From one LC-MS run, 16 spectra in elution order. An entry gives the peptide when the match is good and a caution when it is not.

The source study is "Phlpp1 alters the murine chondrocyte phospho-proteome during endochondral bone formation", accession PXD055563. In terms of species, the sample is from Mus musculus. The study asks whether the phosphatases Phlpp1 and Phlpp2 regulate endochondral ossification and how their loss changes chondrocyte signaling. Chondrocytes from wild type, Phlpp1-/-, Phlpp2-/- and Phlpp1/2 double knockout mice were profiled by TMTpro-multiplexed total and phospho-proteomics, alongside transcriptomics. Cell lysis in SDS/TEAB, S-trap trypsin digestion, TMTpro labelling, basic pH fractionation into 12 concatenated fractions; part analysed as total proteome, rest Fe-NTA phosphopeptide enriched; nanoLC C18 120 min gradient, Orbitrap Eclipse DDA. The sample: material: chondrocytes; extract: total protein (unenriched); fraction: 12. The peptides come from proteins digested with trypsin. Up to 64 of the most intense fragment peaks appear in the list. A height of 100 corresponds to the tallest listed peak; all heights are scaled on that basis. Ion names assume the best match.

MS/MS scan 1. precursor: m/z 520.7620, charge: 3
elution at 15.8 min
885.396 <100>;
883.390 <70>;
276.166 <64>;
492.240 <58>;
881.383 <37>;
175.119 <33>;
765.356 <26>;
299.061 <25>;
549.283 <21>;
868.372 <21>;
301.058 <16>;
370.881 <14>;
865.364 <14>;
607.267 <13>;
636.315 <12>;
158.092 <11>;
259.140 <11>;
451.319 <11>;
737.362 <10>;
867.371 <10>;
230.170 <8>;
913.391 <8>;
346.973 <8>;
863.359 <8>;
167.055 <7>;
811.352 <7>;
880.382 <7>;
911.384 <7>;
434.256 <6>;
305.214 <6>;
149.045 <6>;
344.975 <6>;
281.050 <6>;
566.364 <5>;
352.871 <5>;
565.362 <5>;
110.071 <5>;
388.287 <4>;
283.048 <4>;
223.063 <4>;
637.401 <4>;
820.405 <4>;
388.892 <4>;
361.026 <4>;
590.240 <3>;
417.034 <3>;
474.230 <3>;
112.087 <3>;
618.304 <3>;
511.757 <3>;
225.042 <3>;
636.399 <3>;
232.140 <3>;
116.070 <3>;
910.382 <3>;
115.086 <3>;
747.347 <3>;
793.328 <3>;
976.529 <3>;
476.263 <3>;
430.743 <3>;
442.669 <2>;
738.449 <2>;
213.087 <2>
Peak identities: no assignments
Rank 1: no confident match

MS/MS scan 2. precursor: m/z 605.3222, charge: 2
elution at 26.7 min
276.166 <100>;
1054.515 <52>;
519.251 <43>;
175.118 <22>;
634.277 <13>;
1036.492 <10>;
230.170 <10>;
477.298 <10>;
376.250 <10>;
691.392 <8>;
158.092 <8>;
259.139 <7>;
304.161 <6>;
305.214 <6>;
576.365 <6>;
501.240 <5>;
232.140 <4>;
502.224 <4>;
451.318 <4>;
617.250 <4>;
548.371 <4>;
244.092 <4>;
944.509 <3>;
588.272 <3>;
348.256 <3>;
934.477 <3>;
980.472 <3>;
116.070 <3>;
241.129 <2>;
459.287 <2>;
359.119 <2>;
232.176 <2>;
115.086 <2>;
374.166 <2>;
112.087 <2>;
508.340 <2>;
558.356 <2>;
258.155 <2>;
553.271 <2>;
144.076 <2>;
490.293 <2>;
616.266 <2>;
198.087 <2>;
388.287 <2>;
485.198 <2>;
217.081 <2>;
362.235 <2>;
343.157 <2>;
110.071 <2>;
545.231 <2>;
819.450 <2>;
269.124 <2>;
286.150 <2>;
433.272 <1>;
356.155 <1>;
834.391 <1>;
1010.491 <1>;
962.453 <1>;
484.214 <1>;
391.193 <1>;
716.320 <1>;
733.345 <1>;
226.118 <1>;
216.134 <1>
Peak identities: no assignments
Rank 1: unidentified

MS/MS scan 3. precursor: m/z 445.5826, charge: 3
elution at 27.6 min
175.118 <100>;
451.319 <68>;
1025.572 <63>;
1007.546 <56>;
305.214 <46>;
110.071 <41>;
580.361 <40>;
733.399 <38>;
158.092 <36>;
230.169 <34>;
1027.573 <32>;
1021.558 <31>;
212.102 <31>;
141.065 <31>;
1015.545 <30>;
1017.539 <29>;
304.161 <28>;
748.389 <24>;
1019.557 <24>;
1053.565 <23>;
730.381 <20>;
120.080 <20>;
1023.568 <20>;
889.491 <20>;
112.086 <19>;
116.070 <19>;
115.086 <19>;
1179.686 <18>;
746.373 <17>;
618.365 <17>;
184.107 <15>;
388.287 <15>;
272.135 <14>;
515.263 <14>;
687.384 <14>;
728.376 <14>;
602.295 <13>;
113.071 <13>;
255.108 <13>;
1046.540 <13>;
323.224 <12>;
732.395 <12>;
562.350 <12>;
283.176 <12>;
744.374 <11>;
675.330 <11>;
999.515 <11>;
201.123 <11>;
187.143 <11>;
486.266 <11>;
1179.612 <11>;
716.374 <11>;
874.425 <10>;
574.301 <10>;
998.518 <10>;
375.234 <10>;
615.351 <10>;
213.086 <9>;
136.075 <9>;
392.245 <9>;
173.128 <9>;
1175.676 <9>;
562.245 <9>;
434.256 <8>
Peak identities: y1 (175.118), y2 (304.161), y4 (562.245), y5 (675.330), y6 (746.373), y7 (874.425), y1-NH3 (158.092), immonium R-NH3 (112.086), intact tag (305.214)
Rank 1: (+304.21)-RQALEEER [fairly high, 90%]

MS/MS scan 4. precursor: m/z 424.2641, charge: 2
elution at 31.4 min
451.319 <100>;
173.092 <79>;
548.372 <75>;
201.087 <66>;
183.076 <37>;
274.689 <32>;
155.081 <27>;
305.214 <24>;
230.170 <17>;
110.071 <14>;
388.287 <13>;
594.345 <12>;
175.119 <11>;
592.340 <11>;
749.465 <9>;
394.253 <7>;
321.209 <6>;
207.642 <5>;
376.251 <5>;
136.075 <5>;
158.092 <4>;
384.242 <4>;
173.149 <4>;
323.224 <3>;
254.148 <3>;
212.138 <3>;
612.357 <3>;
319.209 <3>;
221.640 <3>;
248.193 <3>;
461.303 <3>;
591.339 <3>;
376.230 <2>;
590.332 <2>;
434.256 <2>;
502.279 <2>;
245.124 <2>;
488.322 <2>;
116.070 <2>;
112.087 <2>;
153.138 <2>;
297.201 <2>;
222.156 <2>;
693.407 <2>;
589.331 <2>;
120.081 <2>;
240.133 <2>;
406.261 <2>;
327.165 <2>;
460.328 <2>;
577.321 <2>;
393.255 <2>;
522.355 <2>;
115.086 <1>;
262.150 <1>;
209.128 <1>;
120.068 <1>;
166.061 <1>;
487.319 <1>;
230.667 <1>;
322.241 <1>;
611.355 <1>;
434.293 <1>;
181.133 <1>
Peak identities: no assignments
Rank 1: unidentified

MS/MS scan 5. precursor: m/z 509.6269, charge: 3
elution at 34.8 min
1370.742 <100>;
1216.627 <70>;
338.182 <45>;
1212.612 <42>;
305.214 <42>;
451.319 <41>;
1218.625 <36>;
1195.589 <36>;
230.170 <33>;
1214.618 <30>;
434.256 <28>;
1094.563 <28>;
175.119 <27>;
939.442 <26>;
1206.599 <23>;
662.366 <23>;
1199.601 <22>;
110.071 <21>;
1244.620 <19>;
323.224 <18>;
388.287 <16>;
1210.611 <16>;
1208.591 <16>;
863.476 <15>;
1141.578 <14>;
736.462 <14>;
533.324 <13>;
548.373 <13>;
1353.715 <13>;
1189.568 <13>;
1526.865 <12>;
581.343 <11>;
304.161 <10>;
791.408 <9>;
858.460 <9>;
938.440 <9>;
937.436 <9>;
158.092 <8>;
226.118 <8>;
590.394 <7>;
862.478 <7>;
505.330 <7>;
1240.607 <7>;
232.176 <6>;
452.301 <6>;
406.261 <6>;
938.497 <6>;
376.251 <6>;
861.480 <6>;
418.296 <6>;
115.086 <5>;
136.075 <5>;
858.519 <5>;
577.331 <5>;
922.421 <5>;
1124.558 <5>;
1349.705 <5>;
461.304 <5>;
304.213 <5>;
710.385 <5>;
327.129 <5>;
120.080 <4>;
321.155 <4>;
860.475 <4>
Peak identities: y1 (451.319), y2²⁺ (304.213), y3 (736.462), b1 (418.296), b2 (533.324), b3 (662.366), b4 (791.408), y2-NH3 (590.394), a2 (505.330), parent (1526.865), intact tag (305.214)
Rank 1: (+304.21)-LDEEERK(+304.21) [fairly high, 90%]

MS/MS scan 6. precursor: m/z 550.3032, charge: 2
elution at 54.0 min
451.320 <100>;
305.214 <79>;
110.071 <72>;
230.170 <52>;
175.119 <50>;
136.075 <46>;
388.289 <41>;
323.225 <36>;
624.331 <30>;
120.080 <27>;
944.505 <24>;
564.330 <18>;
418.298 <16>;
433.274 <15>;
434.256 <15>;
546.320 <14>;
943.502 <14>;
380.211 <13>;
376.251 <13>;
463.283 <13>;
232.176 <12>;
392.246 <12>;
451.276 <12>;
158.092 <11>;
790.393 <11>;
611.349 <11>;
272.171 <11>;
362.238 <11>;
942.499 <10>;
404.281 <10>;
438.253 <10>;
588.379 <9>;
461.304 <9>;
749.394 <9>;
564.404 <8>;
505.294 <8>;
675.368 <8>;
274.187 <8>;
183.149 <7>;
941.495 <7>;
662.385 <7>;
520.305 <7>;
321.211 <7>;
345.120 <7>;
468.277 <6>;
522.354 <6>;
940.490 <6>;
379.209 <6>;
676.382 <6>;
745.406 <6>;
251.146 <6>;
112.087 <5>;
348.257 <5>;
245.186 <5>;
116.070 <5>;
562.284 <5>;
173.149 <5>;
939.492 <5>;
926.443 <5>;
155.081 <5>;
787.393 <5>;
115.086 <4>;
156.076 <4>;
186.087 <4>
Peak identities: no assignments
Rank 1: no reliable match

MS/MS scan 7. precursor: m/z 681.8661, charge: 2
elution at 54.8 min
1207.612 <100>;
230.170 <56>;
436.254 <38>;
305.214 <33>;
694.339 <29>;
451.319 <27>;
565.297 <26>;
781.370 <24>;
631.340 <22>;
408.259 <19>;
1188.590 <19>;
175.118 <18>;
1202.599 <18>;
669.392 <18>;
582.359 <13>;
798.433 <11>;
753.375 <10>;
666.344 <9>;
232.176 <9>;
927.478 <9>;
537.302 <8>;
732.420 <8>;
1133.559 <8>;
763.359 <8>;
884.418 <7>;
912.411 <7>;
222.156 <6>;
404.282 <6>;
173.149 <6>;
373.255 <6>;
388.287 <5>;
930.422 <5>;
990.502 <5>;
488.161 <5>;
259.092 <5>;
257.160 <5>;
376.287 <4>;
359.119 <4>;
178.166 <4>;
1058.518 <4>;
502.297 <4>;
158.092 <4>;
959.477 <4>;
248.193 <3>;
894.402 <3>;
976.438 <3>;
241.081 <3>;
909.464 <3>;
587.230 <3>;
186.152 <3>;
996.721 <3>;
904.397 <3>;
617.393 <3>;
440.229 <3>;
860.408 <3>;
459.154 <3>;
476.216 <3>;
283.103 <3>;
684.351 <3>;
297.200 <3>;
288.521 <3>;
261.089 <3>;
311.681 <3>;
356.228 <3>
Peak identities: y1 (175.118), y7 (798.433), y8 (927.478), b1 (436.254), b2 (565.297), b3 (666.344), y1-NH3 (158.092), y5-H2O²⁺ (311.681), y8-H2O (909.464), a1 (408.259), a2 (537.302), intact tag (305.214)
Rank 1: (+304.21)-METGTHRAR [low, 45%]

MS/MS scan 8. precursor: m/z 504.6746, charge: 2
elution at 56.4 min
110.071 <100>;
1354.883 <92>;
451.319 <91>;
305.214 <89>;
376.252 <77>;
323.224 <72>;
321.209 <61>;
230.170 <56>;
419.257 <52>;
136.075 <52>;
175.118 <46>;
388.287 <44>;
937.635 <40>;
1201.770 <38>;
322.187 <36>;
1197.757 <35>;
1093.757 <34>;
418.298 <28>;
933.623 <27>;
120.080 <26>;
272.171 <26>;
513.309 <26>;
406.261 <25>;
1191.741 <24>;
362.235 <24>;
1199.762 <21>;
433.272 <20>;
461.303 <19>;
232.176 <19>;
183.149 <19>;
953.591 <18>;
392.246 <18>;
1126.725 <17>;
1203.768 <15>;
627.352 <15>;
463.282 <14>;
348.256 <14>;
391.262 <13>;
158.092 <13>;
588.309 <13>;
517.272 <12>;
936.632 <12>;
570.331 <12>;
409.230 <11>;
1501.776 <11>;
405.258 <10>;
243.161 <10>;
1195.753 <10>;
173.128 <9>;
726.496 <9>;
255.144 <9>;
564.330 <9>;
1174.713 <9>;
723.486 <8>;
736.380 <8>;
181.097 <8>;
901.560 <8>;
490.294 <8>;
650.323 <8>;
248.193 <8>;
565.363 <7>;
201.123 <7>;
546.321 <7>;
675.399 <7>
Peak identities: no assignments
Rank 1: unidentified

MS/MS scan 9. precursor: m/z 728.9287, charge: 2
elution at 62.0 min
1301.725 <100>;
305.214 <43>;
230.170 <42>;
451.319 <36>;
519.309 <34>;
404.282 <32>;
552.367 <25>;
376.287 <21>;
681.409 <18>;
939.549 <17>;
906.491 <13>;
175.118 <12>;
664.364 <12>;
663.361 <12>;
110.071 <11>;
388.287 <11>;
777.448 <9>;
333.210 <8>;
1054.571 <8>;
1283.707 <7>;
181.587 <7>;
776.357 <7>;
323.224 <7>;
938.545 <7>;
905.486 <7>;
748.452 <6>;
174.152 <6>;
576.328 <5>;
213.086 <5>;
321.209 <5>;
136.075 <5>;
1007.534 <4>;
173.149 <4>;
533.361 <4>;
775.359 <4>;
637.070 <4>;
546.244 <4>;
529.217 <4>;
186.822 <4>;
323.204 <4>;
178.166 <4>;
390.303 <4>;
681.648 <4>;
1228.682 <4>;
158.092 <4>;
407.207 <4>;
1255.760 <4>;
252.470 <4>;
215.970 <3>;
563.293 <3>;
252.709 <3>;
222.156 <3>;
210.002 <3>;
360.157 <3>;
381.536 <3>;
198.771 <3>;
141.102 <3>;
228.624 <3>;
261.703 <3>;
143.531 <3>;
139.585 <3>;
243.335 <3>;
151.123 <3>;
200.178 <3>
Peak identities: no assignments
Rank 1: no peptide assigned

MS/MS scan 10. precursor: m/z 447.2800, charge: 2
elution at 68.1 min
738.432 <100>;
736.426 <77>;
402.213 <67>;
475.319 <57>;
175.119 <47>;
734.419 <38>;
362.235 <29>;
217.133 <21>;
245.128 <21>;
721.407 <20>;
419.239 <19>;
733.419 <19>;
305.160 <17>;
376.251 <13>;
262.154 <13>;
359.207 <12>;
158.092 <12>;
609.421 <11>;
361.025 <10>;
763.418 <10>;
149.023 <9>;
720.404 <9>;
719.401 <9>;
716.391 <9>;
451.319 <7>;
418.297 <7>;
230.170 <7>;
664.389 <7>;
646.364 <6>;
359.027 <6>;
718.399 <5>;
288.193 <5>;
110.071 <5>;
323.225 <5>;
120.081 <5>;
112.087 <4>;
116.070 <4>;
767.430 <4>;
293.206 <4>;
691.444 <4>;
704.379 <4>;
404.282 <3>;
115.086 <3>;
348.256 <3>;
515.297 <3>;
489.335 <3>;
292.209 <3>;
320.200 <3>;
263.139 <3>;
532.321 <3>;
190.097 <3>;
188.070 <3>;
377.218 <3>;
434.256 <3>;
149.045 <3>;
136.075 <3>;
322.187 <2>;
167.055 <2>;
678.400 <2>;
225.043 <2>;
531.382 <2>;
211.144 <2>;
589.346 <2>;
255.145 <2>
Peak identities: no assignments
Rank 1: none found

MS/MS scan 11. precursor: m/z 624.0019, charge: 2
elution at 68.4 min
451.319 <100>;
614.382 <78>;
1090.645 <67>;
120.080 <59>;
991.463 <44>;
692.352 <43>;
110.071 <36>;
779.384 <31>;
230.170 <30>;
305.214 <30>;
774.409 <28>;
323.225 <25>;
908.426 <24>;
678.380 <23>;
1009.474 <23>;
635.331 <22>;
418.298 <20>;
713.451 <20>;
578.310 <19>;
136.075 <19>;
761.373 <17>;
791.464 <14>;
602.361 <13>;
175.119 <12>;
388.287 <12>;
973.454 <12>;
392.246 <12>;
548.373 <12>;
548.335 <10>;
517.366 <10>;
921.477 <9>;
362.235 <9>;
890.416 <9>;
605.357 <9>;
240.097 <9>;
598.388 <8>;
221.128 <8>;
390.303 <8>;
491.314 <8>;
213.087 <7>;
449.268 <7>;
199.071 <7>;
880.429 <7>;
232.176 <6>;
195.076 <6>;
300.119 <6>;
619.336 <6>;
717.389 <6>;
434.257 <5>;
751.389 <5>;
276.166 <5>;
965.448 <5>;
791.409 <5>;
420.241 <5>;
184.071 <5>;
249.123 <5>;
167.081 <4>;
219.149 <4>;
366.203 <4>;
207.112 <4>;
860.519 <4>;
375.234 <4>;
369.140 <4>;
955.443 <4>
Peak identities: no assignments
Rank 1: unknown
Several fragments fit a peptide of similar m/z: (+304.21)-SVGGSGGGSFGDNLVTR (3+, m/z 624.32): y1 (175.119), y2 (276.166), y3 (375.234), b2 (491.314), b3 (548.335), y5 (602.361), b4 (605.357), y6 (717.389), y7 (774.409), y8 (921.477)

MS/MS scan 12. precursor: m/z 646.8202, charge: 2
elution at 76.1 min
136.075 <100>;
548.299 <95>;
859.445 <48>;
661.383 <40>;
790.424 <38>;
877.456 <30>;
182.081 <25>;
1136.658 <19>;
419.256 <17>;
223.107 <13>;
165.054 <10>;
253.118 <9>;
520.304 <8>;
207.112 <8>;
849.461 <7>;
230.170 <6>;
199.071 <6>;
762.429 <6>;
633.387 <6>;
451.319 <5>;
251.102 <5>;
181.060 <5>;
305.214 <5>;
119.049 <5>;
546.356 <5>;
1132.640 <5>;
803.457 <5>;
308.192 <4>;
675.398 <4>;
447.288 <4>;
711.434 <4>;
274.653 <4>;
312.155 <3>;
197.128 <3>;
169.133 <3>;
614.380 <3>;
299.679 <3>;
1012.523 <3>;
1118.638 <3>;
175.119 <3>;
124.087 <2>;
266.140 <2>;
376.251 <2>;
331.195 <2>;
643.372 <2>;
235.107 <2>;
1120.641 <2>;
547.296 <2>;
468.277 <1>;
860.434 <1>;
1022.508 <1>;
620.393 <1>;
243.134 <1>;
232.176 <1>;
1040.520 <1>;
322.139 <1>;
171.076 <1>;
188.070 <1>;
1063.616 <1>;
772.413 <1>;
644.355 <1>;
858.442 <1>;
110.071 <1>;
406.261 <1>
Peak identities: no assignments
Rank 1: unidentified

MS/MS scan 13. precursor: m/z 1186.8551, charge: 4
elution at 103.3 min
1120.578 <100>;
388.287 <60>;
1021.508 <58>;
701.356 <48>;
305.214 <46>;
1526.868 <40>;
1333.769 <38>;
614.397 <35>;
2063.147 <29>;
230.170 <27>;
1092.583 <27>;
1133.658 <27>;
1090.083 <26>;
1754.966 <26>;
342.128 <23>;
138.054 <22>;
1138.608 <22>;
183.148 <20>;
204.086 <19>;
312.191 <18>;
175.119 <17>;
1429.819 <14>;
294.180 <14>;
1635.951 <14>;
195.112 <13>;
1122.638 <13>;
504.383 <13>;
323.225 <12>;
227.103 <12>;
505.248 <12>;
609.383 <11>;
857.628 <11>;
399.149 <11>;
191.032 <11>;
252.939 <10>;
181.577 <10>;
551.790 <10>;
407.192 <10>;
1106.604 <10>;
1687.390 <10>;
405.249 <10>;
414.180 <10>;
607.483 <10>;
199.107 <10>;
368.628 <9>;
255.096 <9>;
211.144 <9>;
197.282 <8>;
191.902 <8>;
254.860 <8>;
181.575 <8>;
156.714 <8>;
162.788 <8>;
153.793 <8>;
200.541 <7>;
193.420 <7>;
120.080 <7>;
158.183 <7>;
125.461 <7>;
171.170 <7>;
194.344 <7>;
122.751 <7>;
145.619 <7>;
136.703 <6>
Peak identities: y1 (175.119), y7 (701.356), y8 (1133.658), y10 (1333.769), y17 (2063.147), b6 (1021.508), b7 (1120.578), b2-H2O (255.096), b7-H2O²⁺ (551.790), a7 (1092.583), PIT-H2O internal (294.180), PIT internal (312.191), PED internal (342.128), GPED internal (399.149), immonium F (120.080), intact tag (305.214)
Rank 1: (+42.01)-TENSDK(+304.21)VPITMVGPEDVEFC(+57.02)SPPAYTTVTVK(+304.21)PSGSPTR [low, 60%]

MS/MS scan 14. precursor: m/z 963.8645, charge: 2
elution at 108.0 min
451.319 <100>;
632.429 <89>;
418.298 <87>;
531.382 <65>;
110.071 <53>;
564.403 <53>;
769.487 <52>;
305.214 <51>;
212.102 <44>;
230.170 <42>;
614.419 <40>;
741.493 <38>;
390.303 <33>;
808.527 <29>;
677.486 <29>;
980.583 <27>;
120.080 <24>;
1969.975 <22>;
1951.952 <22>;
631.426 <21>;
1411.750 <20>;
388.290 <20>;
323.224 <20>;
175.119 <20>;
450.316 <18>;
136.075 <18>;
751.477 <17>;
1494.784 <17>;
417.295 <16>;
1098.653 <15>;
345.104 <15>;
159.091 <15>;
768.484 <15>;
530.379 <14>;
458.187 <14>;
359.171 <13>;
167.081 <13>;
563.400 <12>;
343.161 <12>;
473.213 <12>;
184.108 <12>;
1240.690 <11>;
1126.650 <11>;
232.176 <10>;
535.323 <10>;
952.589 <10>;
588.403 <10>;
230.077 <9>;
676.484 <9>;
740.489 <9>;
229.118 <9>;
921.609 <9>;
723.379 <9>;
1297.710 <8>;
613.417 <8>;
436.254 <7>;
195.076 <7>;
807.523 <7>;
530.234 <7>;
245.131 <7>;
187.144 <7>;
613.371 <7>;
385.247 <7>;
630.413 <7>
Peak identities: no assignments
Rank 1: no peptide assigned
Several fragments fit a peptide of similar m/z: (+304.21)-IITHPNFNGNTLDNDIMLIK(+304.21) (3+, m/z 964.54): y1 (451.319), b2 (531.382), y2 (564.403), b3 (632.429), y3 (677.486), b4 (769.487), y4 (808.527), y5 (921.609), b6 (980.583)

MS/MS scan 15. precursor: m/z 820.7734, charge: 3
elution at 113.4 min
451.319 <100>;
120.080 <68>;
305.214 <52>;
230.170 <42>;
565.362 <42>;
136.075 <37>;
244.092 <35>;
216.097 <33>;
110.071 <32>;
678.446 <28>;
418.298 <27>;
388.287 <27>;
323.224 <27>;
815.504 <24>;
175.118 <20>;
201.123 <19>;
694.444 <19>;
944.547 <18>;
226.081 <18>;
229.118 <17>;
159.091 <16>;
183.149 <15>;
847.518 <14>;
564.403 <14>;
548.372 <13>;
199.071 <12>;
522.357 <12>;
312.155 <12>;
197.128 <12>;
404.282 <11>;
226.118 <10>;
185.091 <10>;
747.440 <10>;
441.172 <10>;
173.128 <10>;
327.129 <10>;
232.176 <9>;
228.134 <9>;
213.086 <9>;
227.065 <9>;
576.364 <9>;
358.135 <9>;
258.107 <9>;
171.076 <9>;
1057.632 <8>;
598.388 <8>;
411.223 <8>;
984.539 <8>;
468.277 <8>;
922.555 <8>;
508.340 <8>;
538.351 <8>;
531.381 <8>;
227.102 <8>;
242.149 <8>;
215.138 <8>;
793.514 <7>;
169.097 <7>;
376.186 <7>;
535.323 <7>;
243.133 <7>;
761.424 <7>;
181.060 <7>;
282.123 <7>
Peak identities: no assignments
Rank 1: none found

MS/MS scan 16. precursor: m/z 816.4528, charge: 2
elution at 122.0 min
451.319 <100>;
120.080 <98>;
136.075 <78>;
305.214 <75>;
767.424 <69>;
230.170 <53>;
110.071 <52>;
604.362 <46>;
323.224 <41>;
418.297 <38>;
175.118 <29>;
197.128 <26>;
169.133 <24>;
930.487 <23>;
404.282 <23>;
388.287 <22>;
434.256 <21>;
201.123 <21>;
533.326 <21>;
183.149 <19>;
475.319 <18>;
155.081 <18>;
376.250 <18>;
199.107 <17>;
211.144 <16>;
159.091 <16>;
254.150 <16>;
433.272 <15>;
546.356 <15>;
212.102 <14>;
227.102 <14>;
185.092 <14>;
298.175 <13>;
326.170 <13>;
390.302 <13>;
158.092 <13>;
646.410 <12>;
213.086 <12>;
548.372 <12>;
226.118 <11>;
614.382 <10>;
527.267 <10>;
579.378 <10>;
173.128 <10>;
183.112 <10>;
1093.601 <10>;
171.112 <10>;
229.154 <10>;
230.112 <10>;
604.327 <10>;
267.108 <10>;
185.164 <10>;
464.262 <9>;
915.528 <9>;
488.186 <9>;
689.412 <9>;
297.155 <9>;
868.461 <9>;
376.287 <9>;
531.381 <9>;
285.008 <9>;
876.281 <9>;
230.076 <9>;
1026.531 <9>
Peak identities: no assignments
Rank 1: not identified